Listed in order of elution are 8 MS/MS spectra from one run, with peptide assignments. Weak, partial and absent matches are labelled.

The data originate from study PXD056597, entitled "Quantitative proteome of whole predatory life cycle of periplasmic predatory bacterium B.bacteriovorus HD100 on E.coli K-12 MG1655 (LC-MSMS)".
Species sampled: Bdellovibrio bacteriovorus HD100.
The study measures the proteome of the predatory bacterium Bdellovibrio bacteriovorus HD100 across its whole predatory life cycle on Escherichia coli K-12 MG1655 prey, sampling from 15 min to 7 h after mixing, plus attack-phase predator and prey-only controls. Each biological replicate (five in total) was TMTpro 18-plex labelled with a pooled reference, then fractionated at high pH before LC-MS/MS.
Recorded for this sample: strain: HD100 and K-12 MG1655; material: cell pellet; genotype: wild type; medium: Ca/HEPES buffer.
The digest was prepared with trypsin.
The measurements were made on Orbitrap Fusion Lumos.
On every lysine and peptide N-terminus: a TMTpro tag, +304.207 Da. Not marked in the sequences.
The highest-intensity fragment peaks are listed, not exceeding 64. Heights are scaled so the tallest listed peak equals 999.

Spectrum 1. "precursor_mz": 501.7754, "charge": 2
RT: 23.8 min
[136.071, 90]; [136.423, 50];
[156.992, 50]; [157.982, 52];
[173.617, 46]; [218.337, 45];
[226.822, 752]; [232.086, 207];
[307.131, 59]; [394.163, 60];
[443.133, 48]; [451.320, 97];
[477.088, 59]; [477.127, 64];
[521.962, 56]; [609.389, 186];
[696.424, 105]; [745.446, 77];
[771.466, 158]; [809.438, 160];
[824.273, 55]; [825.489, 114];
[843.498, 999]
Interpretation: unidentified

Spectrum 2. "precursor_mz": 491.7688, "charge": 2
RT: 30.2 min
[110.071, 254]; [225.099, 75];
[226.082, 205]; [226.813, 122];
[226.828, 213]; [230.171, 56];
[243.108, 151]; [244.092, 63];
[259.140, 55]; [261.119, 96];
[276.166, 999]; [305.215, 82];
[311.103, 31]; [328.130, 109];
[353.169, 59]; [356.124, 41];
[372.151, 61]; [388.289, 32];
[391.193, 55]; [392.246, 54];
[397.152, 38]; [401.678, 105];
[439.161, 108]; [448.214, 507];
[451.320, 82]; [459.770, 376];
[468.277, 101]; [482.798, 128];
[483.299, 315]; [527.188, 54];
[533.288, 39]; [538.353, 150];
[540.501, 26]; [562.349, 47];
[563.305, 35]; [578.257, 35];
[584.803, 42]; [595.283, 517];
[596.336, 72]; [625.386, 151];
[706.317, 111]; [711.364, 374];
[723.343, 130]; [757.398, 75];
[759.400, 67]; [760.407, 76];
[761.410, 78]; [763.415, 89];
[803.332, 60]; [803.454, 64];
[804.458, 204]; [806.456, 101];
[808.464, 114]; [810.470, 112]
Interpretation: unknown

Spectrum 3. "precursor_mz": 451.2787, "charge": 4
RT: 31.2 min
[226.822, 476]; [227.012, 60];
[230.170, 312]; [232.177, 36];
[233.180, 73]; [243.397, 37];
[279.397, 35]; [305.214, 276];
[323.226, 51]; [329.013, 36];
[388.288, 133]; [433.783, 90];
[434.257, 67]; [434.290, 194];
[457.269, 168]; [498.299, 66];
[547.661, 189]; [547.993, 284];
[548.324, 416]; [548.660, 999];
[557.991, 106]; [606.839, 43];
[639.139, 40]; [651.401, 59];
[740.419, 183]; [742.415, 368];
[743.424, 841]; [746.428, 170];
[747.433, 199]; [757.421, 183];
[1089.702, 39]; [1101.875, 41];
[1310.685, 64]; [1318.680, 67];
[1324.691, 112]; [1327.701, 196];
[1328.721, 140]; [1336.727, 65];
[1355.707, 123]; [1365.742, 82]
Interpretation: EKEREAK
Probability: 0.55
Other candidates: none
Peaks accounted for: 305.214 -> intact tag, 433.783 -> b2^2, 434.257 -> b1, 434.290 -> y1-NH3, 498.299 -> b3^2, 651.401 -> y3

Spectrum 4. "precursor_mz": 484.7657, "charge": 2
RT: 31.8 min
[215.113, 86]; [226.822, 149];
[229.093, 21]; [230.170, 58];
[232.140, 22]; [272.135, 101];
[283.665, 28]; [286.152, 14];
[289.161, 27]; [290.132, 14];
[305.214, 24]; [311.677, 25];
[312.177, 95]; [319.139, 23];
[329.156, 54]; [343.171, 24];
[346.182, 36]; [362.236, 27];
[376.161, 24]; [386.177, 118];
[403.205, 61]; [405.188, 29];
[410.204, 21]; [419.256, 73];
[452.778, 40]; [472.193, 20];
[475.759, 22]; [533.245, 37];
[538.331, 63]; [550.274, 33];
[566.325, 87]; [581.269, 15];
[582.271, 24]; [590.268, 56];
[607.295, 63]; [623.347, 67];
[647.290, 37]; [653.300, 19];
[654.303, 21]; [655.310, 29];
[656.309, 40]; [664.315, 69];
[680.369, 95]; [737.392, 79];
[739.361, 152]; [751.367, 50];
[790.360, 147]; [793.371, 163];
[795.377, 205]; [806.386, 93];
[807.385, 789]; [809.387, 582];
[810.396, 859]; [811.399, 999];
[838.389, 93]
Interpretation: GGFGGGGR
Probability: 0.95
Other candidates: none
Mass error: +0.9 ppm; Explained intensity: 20%; Organism: Bdellovibrio bacteriovorus; Residues whose order the peaks leave open: G7-R8
Peaks accounted for: 215.113 -> y2-NH3, 232.140 -> y2, 272.135 -> y3-NH3, 289.161 -> y3, 305.214 -> intact tag, 329.156 -> y4-NH3, 346.182 -> y4, 362.236 -> b1, 386.177 -> y5-NH3, 403.205 -> y5, 419.256 -> b2, 475.759 -> precursor-H2O^2, 533.245 -> y6-NH3, 538.331 -> a3, 550.274 -> y6, 566.325 -> b3, 590.268 -> y7-NH3, 607.295 -> y7, 623.347 -> b4, 680.369 -> b5, 737.392 -> b6

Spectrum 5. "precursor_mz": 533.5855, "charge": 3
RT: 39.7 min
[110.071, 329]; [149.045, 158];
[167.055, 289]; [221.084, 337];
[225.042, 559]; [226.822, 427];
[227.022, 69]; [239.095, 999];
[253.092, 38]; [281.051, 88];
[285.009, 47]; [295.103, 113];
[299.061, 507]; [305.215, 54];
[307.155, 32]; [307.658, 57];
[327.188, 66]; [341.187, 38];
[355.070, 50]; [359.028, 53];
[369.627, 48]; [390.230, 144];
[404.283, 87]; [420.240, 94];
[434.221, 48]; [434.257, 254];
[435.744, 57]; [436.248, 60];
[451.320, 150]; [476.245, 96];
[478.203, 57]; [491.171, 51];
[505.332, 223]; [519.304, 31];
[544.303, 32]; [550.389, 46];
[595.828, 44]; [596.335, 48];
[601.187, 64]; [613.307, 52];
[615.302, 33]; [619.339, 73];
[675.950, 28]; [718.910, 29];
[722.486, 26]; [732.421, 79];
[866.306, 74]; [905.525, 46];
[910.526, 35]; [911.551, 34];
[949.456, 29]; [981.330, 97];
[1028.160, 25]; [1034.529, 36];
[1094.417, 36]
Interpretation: unidentified
Part of the spectrum fits: EQGLHFYAAGHHATER/4 at m/z 532.77, with 476.245 -> y4, 613.307 -> y5, 619.339 -> b3, 732.421 -> b4, 949.456 -> y9

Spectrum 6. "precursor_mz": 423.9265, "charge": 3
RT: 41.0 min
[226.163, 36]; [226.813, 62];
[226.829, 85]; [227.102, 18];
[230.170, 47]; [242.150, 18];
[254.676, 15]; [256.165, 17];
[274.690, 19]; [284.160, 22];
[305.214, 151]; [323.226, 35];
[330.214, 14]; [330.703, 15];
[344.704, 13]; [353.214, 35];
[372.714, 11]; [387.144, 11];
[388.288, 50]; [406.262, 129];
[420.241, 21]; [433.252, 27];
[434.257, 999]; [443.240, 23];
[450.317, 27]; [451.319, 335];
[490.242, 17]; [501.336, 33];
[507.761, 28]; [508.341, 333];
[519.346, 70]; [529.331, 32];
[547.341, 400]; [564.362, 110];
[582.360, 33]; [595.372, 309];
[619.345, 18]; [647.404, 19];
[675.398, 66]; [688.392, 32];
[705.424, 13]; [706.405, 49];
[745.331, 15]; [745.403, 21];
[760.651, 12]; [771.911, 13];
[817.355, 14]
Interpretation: none found

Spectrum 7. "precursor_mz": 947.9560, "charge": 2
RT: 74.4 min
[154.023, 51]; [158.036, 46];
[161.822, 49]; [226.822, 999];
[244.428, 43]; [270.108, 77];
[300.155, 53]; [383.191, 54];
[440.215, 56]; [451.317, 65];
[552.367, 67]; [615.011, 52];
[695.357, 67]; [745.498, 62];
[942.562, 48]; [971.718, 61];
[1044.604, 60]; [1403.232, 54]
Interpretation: none found

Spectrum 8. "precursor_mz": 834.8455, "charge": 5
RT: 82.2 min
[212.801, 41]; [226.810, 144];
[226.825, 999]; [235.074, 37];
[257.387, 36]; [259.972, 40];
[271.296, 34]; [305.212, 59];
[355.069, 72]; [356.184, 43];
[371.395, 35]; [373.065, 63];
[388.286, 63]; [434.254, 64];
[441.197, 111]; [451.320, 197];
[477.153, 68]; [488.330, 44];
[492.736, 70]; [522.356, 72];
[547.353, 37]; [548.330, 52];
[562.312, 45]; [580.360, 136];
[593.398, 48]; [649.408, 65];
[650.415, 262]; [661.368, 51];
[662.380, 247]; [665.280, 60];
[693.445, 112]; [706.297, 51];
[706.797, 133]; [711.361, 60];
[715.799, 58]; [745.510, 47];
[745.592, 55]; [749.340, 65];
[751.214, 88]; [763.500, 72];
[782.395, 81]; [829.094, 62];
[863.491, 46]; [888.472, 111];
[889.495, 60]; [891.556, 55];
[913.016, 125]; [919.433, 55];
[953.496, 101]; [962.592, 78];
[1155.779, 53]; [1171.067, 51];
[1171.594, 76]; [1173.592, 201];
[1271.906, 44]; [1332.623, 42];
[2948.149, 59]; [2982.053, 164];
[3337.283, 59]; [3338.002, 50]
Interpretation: EYNAINDKFSDPDLDPDEMNKLIEK
Probability: 0.90
Other candidates: none
Mass error: -1.8 ppm; Explained intensity: 20%; Organism: Bdellovibrio bacteriovorus; Residues whose order the peaks leave open: Y2-N3, I5-D11, P12-D15, P16-L22
Peaks accounted for: 305.212 -> intact tag, 434.254 -> b1, 451.320 -> y1, 580.360 -> y2, 693.445 -> y3, 711.361 -> b3, 782.395 -> b4, 913.016 -> y10^2, 953.496 -> b11^2, 1173.592 -> b15^2